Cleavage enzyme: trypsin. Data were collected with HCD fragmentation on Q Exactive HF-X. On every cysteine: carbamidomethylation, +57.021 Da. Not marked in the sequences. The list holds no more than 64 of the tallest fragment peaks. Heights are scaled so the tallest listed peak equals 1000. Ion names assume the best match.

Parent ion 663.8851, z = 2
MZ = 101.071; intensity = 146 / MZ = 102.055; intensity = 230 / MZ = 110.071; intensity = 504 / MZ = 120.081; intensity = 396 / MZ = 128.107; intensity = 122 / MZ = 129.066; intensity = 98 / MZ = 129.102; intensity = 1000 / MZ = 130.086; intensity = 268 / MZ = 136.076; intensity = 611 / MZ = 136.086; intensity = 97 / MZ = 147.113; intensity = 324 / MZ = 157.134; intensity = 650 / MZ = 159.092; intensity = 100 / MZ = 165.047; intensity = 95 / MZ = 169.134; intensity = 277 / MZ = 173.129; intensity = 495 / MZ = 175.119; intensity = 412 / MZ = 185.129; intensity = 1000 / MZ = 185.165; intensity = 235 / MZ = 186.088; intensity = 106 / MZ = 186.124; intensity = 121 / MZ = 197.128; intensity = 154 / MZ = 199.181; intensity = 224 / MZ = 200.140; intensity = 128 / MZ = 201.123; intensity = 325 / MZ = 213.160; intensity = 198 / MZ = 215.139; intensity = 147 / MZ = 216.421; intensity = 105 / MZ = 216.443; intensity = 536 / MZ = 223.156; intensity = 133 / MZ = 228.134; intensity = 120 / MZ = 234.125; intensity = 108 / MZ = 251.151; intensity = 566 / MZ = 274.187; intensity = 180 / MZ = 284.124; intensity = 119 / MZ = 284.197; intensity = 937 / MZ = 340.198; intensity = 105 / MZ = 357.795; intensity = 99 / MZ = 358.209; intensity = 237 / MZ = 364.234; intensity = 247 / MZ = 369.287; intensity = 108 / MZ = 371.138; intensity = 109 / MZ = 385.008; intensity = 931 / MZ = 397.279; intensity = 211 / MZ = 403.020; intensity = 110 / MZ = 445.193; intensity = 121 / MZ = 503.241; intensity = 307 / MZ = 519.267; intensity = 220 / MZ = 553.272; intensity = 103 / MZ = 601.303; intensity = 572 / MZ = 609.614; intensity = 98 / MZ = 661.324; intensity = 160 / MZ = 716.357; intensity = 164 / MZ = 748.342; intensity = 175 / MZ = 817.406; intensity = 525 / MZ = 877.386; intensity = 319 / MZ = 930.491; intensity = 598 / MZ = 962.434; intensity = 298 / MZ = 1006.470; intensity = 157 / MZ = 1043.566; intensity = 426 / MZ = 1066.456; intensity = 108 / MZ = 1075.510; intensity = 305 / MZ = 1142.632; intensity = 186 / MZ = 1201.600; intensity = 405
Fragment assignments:
129.102 y1-H2O
185.129 b2
284.197 b3
157.134 a2
930.491 y8
817.406 y7
1043.566 y9
147.113 y1
130.086 y1-NH3
358.209 y3
397.279 b4
1142.632 y10
716.357 y6
445.193 int(LTDD)
369.287 a4
340.198 y3-H2O
Suggested sequence: ALVILTDDKPNK, very high, 99%
Formula: C59H103N15O19; Matched intensity: 37%; Backbone bonds with an ion: 7 of 11; Neutral mass: 1325.756 Da